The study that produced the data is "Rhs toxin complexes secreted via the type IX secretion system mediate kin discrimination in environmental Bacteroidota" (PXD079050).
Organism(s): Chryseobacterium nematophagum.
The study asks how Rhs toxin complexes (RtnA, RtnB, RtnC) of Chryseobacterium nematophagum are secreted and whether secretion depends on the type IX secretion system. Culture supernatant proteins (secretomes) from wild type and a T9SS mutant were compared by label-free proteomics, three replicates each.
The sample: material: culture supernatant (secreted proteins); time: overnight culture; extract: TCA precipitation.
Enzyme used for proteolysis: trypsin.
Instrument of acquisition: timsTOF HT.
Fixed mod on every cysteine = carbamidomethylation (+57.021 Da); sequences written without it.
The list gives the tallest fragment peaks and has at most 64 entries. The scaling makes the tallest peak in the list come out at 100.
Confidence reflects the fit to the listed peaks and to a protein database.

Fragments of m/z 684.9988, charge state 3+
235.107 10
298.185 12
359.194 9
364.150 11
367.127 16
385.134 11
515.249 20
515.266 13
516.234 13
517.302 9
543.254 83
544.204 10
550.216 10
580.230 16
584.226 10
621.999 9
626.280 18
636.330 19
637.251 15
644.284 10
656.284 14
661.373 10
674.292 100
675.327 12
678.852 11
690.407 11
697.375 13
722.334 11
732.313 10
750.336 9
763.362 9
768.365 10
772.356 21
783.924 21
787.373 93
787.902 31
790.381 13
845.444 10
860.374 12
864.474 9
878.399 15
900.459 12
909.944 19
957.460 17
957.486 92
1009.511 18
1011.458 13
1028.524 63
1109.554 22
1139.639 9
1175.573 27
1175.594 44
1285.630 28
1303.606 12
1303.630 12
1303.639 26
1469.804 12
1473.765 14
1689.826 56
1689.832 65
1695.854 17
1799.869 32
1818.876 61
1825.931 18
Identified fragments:
m/z 543.25: y5
m/z 674.29: y6
m/z 787.37: y7
m/z 900.46: y8
m/z 957.49: y9
m/z 1028.52: y10
m/z 1175.59: y11
m/z 1303.64: y12
m/z 1473.77: y14
m/z 787.90: y15^2
m/z 1689.83: y16
m/z 1818.88: y17
m/z 909.94: y17^2
m/z 235.11: b2
m/z 364.15: b3
m/z 580.23: b5
m/z 637.25: b6
m/z 750.34: b7
m/z 878.40: b8
m/z 656.28: y6-H2O
m/z 1285.63: y12-H2O
m/z 732.31: b7-H2O
m/z 860.37: b8-H2O
m/z 722.33: a7
Call: SFEDTGLQFAGLIMGDHSK (0.99)
Mods: none
Intensity explained: 58%
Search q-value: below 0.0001
Species: Chryseobacterium nematophagum
Neutral mass: 2051.975 Da
Residues the ladder does not order: S1-F2, G15-K19